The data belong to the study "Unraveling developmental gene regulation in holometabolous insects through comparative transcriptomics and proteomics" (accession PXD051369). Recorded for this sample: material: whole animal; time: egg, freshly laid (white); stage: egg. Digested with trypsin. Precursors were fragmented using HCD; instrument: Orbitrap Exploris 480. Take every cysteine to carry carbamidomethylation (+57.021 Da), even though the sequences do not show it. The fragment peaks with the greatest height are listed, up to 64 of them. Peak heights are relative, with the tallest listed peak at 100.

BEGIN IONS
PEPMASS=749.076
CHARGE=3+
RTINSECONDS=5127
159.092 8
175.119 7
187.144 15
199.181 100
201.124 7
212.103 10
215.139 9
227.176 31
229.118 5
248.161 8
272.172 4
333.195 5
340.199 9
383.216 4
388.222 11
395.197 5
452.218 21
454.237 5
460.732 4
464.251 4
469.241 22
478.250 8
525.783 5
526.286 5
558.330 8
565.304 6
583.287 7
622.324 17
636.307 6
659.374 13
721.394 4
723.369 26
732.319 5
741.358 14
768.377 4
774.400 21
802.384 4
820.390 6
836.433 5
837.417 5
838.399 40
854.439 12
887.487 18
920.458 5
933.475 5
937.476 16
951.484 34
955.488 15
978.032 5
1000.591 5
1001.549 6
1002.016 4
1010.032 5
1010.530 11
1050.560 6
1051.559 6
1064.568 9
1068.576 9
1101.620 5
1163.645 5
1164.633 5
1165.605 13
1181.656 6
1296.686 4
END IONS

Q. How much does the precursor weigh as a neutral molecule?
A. Using (m/z − 1.00728) × 3, the mass is 2244.206 Da.

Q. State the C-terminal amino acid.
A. It is lysine (K).

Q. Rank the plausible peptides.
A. IIPNKNEGTLTIIDTGIGM(ox)TK
Confidence in the match: very high, 99%
Other candidates: n/a

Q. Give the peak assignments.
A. 187.144 = TL-CO internal; 199.181 = a2+; 201.124 = ID-CO internal; 212.103 = PN internal; 215.139 = TL internal; 227.176 = b2+; 229.118 = ID internal; 248.161 = y2+; 340.199 = PNK internal; 388.222 = y4-CH4SO+; 395.197 = y3+; 452.218 = y4+; 565.304 = y5+; 583.287 = PNKNE internal; 622.324 = y6+; 659.374 = y7-CH4SO+; 723.369 = y7+; 774.400 = y15-H2O++; 820.390 = y8-H2O+; 838.399 = y8+; 887.487 = y9-CH4SO+; 933.475 = y9-H2O+; 951.484 = y9+; 978.032 = y19-CH4SO++; 1010.032 = y19++; 1010.530 = y19++ iso1; 1064.568 = y10+; 1101.620 = y11-CH4SO+; 1163.645 = b11-H2O+; 1164.633 = b11-NH3+; 1181.656 = b11+

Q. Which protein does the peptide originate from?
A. Heat shock protein 83 (Hsp83, Q9BLC5), residues 75 to 95 (shared; other genes: 1).